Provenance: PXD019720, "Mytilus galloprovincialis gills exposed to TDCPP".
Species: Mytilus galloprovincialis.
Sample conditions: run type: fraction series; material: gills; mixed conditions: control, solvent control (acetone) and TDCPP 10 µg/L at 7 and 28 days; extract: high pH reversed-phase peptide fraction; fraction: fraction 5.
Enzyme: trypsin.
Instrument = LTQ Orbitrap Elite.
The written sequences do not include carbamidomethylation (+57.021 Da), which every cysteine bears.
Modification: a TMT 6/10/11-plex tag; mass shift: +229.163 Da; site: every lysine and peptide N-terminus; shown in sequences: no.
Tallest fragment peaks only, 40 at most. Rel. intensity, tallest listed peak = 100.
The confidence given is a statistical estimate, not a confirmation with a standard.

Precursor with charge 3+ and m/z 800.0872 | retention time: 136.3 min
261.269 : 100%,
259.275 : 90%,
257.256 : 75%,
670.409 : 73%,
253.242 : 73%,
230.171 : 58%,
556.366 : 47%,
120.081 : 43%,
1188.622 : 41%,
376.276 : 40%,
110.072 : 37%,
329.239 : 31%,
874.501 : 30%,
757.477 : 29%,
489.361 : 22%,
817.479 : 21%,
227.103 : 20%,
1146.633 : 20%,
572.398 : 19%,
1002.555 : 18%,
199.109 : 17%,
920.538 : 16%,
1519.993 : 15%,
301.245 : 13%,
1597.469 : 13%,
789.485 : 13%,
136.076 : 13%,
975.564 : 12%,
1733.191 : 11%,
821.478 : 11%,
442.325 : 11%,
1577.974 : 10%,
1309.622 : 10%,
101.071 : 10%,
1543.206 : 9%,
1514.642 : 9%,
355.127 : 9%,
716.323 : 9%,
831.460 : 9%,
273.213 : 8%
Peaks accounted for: 376.276 [y_1 +K]; 489.361 [y_2 +I]; 821.478 [y_5 +GQM(+15.99)]; 329.239 [b_1 +V]; 442.325 [b_2 +I]; 556.366 [b_3 +N]; 670.409 [b_4 +N]; 817.479 [b_5 +F]; 874.501 [b_6 +G]; 1002.555 [b_7 +Q]; 1188.622 [b_9 +AD]; 572.398 [y_3-CH4SO]; 757.477 [y_5-CH4SO]; 920.538 [y_6-CH4SO]; 1146.633 [y_8-CH4SO]; 301.245 [a_1]; 789.485 [a_5]; 101.071 [imm(Q)]; 120.081 [imm(F)]; 136.076 [imm(Y)]; 230.171 [intact tag]
Top candidate: VINNFGQADPEYGQM(+15.99)IK (firm)
Modifications: oxidation on M15
Theoretical neutral mass: 2397.2404 Da
Precursor error: -0.3 ppm
Protein's organism: Mytilus galloprovincialis